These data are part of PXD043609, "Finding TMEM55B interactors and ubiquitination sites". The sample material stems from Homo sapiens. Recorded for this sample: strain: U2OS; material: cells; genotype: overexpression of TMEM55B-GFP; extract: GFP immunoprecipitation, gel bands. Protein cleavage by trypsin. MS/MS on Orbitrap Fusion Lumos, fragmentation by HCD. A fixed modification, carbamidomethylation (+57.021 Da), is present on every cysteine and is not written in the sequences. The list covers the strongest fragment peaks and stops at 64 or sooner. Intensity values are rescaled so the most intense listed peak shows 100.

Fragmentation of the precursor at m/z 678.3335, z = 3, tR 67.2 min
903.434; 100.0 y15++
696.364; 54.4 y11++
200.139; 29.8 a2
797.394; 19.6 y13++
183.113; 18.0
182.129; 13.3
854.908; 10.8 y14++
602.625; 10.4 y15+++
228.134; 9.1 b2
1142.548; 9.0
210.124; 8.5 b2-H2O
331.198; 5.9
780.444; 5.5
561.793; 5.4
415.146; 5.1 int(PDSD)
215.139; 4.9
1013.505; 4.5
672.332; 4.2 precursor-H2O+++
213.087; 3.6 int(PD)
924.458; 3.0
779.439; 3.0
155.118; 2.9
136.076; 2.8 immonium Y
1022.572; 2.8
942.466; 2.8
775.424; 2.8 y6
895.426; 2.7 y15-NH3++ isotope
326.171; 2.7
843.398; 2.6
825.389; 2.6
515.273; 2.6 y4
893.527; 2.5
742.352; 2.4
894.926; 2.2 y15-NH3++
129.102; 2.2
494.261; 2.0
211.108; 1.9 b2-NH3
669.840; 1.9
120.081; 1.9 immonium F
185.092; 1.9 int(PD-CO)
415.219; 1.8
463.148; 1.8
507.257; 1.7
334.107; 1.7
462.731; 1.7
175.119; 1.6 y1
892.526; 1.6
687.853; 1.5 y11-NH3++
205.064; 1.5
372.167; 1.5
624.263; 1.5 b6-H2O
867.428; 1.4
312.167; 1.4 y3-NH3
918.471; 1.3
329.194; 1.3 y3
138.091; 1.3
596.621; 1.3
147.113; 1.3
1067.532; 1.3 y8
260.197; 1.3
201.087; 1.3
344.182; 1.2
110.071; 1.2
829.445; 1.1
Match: QVPDSDPARYEFLWGPR
Probability: 0.99
Mods: none | Chemical formula: C93H133N25O27 | Calculated monoisotopic mass: 2031.9803 Da | Matched intensity: 69% | Cleavages seen: 9 of 16 | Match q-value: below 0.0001 | Protein: Melanoma-associated antigen 1 (MAGEA1, P43355) | Location: 253-269 | Stretches of unproven order: Q1-V2, S5-D6, P7-R9, Y10-E11, F12-L13, G15-P16